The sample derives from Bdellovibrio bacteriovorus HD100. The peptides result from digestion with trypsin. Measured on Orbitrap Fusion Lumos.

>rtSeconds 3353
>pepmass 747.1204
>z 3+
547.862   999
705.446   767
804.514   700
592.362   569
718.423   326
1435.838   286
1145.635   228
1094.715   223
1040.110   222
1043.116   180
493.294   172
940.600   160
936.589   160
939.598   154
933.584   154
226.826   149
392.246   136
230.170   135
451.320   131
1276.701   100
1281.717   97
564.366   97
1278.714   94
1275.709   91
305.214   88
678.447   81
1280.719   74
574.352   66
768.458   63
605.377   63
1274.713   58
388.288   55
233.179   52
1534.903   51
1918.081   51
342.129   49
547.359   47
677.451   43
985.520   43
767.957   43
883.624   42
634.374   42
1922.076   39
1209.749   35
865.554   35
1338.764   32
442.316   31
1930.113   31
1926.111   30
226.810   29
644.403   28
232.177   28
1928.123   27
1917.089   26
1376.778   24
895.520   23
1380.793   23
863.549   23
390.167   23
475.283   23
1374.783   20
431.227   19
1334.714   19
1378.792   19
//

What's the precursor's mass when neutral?
The m/z less the proton mass (1.00728), all multiplied by 3, is 2238.339 Da.

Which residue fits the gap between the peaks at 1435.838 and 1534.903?
The interval measures 99.065 and matches valine (V), residue mass 99.068.

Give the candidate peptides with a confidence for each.
[TMTpro]-STVIVPEDPNK[TMTpro]K[TMTpro]
ID confidence: very high, 99%
Alternatives: n/a

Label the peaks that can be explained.
305.21 (tag ion) | 342.13 (int. PED) | 392.25 (b1+) | 442.32 (y2++) | 451.32 (y1+) | 475.28 (b2-H2O+) | 493.29 (b2+) | 547.86 (y4++) | 564.37 (a3+) | 574.35 (b3-H2O+) | 592.36 (b3+) | 605.38 (y5++) | 644.40 (int. PNK[TMTpro]) | 677.45 (a4+) | 705.45 (b4+) | 718.42 (y7++) | 767.96 (y8++) | 768.46 (y8++ M+1) | 804.51 (b5+) | 883.62 (y2+) | 985.52 (int. PEDPNK[TMTpro]) | 1094.72 (y4+) | 1145.64 (b8+) | 1209.75 (y5+) | 1435.84 (y7+) | 1534.90 (y8+)

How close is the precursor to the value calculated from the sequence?
Referenced to the computed m/z of 747.1208, the error is -0.5 ppm.